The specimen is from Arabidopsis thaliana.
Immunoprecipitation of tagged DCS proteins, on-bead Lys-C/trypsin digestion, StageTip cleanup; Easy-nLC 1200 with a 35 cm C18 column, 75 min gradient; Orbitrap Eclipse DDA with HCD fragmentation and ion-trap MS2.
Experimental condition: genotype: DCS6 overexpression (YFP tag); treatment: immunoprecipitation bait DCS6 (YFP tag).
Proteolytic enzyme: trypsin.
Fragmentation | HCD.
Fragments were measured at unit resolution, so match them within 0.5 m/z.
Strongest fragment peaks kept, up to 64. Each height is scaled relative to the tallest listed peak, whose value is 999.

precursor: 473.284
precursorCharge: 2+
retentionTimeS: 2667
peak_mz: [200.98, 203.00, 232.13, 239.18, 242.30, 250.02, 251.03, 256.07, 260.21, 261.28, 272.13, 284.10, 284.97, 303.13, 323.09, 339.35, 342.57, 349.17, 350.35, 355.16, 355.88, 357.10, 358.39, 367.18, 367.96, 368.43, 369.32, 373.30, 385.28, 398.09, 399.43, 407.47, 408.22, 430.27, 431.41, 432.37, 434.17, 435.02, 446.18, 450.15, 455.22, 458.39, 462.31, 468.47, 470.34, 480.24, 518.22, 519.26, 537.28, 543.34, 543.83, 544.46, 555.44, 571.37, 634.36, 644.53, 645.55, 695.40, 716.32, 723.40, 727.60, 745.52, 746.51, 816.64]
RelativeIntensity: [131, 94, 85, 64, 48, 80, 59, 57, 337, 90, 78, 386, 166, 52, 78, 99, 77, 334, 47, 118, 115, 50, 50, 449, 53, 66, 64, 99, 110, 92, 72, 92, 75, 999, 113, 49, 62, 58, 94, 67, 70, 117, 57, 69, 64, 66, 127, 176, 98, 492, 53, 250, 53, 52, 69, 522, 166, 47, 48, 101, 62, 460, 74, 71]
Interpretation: EATTIGLIK (99%)
Mods: none; Theoretical neutral mass: 944.5542 Da; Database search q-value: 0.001; Measured neutral mass: 944.553 Da; Termini: one end was not made by the enzyme
Fragment matches: 430.27 y4+ | 644.53 y6+ | 543.34 y5+ | 745.52 y7+ | 284.10 b3-H2O+ | 260.21 y2+ | 645.55 y6+ isotope | 200.98 b2+ | 431.41 y4+ isotope | 385.28 b4-H2O+ | 373.30 y3+ | 746.51 y7+ isotope | 816.64 y8+ | 242.30 y2-H2O+